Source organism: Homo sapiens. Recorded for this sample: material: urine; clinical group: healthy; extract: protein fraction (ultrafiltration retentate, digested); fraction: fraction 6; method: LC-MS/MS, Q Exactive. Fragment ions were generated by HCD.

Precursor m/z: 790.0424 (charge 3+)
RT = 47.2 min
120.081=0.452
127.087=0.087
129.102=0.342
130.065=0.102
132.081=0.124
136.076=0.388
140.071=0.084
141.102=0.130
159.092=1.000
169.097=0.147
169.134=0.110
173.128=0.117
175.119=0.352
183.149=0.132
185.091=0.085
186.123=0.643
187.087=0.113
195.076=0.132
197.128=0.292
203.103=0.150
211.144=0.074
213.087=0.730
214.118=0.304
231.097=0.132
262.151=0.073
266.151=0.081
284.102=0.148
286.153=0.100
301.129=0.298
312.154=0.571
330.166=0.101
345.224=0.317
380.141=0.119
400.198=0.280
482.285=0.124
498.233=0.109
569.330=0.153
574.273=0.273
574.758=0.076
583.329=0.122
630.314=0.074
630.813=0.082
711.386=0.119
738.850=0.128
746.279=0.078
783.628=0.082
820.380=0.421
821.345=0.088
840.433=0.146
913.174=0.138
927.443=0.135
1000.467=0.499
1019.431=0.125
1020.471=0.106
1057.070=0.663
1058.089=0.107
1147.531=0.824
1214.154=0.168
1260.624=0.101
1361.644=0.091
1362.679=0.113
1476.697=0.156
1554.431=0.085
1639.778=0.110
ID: ETVWNVYDTLFC(cam)EQTHGLR (prob. 99%)
Chemical formula: C105H154N28O33S | Calculated mass: 2367.0954 Da | Matched intensity: 66% | Species: Homo sapiens | Neutral mass: 2367.105 Da
Annotation:
- 120.081: imm F
- 136.076: imm Y
- 159.092: imm W
- 175.119: y1+
- 186.123: int(NV-CO)
- 203.103: a2+
- 213.087: b2-H2O+
- 214.118: int(NV)
- 231.097: b2+
- 286.153: int(VW)
- 301.129: int(WN)
- 312.154: b3-H2O+
- 330.166: b3+
- 345.224: y3+
- 400.198: int(VWN)
- 482.285: y4+
- 498.233: b4-H2O+
- 574.273: y9++
- 583.329: y5+
- 630.813: y10++
- 711.386: y6+
- 738.850: y12++
- 820.380: y13++
- 840.433: y7+
- 1000.467: y8+
- 1147.531: y9+
- 1260.624: y10+
- 1361.644: y11+
- 1476.697: y12+
- 1639.778: y13+